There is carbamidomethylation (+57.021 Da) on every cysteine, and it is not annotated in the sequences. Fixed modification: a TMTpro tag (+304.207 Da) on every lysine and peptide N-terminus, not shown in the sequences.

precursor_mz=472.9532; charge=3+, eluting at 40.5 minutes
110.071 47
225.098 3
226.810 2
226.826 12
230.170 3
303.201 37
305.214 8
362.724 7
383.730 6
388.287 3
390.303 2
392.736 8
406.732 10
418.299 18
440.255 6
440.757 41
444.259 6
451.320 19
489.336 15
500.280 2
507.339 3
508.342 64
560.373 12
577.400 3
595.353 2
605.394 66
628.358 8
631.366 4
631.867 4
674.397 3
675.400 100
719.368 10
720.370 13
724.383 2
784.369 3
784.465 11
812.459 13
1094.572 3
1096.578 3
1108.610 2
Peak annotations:
ion	m/z
y1 +K	451.320
y2 +G	508.342
y3 +P	605.394
y3++	303.201
y7++	500.280
b1 +L	418.299
b2 +A	489.336
b3 +A	560.373
b4 +D	675.400
b5 +H	812.459
b5++	406.732
a1	390.303
a5	784.465
imm. H	110.071
intact tag	305.214
Ranked matches:
- LAADHPGK (prob. 0.99)
Elemental formula: C51[13C]14H107N13[15N]4O17 | Calculated monoisotopic mass: 1415.8382 Da | Matched intensity: 72% | Backbone bonds with an ion: 7 of 7 | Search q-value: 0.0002 | From protein: Glycosyltransferase 2-like domain-containing protein (Bd1122, Q6MNV8) | Protein positions: 178-185 | Protein's organism: Bdellovibrio bacteriovorus | Precursor neutral mass: 1415.838 Da | Order not fixed by the main ion series: none

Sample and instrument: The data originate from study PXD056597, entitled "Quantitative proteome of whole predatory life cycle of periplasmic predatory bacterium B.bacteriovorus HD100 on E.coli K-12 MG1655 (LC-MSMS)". The material is from Bdellovibrio bacteriovorus HD100. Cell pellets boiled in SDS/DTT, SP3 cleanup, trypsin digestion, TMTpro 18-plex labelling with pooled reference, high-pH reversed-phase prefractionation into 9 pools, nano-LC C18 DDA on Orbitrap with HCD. Recorded for this sample: strain: HD100 and K-12 MG1655; material: cell pellet; genotype: wild type; medium: Ca/HEPES buffer. Digestion of the proteins employed trypsin. For these measurements the instrument was Orbitrap Fusion Lumos.